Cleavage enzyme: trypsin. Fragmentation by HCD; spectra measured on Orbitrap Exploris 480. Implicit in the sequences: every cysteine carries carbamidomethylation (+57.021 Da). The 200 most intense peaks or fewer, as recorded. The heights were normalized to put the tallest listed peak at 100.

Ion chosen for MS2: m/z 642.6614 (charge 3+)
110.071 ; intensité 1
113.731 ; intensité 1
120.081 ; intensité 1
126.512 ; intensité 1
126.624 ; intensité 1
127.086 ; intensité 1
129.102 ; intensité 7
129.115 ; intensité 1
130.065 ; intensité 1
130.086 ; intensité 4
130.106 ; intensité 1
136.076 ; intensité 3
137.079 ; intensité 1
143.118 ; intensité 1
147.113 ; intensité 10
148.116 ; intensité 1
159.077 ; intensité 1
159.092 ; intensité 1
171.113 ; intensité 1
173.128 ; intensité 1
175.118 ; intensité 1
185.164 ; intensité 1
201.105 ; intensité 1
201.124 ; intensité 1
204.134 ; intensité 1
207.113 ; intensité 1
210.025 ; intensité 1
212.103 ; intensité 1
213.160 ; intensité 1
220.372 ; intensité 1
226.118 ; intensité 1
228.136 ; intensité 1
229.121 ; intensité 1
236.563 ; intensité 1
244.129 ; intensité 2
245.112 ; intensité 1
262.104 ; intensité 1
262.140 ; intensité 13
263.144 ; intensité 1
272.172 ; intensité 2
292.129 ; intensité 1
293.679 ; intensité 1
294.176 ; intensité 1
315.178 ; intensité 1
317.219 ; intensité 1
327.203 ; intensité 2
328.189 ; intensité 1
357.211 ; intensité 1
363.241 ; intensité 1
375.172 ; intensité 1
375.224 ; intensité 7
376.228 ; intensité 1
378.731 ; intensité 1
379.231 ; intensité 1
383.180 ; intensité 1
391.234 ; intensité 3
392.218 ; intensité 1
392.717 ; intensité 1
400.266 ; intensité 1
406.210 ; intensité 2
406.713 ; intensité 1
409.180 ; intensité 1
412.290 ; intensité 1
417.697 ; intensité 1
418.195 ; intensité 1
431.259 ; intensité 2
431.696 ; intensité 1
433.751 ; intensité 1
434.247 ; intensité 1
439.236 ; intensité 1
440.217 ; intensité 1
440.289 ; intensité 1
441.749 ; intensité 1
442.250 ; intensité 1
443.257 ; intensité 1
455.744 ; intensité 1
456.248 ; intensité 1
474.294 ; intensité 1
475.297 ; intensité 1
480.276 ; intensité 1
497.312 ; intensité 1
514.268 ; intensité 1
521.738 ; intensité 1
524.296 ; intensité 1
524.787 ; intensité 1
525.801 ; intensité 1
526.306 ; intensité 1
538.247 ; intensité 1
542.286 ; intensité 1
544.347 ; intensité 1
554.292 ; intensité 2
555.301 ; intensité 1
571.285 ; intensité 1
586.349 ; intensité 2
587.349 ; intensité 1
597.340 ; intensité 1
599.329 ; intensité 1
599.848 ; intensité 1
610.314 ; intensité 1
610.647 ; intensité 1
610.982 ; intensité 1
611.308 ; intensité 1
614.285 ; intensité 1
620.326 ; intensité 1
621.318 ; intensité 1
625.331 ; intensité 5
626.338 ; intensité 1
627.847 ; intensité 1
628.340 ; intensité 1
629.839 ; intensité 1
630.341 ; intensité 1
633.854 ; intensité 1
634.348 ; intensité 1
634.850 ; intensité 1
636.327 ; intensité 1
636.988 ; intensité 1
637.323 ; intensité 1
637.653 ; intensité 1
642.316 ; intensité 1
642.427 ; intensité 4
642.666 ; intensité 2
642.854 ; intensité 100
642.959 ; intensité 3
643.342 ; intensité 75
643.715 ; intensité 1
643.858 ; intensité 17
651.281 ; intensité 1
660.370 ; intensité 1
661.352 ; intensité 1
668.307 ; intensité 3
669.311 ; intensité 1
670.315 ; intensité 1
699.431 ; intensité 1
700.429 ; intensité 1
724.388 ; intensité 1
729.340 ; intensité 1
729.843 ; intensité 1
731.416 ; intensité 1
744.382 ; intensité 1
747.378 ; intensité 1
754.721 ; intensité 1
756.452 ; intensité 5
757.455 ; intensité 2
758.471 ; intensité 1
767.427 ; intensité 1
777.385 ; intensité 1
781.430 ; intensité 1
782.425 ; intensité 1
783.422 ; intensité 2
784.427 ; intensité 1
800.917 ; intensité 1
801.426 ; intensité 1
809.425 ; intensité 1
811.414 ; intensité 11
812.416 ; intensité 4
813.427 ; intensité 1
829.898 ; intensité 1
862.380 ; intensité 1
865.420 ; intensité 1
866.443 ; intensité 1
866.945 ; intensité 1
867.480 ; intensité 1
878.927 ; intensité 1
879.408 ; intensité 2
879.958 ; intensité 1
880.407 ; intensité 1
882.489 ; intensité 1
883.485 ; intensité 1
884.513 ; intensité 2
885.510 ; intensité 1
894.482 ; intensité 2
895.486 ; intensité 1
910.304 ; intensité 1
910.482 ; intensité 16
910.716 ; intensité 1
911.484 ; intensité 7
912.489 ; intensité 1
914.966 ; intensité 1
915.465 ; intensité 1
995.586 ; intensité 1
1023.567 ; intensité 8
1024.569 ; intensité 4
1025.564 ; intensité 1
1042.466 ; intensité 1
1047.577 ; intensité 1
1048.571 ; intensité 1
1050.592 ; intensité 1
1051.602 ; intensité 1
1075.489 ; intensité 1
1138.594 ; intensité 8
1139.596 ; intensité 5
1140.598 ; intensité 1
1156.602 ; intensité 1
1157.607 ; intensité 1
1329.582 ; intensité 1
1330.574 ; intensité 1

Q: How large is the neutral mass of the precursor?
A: That works out to 1924.962 Da: (m/z − 1.00728) × 3.

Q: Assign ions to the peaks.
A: 175.118 -> y1+ +R, 272.172 -> y2+ +P, 400.266 -> y3+ +K, 586.349 -> y4+ +W, 293.679 -> y4++, 699.431 -> y5+ +I, 756.452 -> y6+ +G, 378.731 -> y6++, 884.513 -> y7+ +Q, 1047.577 -> y8+ +Y, 524.296 -> y8++, 629.839 -> y10++ +PN, 744.382 -> y12++ +DN, 800.917 -> y13++ +I, 866.443 -> y14++ +M, 914.966 -> y15++ +P, 610.314 -> y15+++, 439.236 -> b4+, 668.307 -> b6+ +DN, 879.408 -> b8+ +PN, 1042.466 -> b9+ +Y, 867.480 -> y7-NH3+, 434.247 -> y7-NH3++, 621.318 -> y10-NH3++, 651.281 -> b6-NH3+, 862.380 -> b8-NH3+, 636.988 -> parent-NH3+++, 642.666 -> parent+++, 129.115 -> immonium R, 136.076 -> immonium Y, 159.092 -> immonium W, 137.079 -> immonium Y isotope, 379.231 -> y6++ isotope, 587.349 -> y4+ isotope, 610.647 -> y15+++ isotope, 610.982 -> y15+++ 2nd isotope, 630.341 -> y10++ isotope, 637.323 -> parent-NH3+++ isotope, 637.653 -> parent-NH3+++ 2nd isotope, 669.311 -> b6+ isotope, 670.315 -> b6+ 2nd isotope, 700.429 -> y5+ isotope, 757.455 -> y6+ isotope, 866.945 -> y14++ isotope, 880.407 -> b8+ isotope, 885.510 -> y7+ isotope, 915.465 -> y15++ isotope, 1048.571 -> y8+ isotope

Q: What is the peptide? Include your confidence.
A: PPMIDNPNYQGIWKPR
How sure: confident, 99%
Other candidates: none close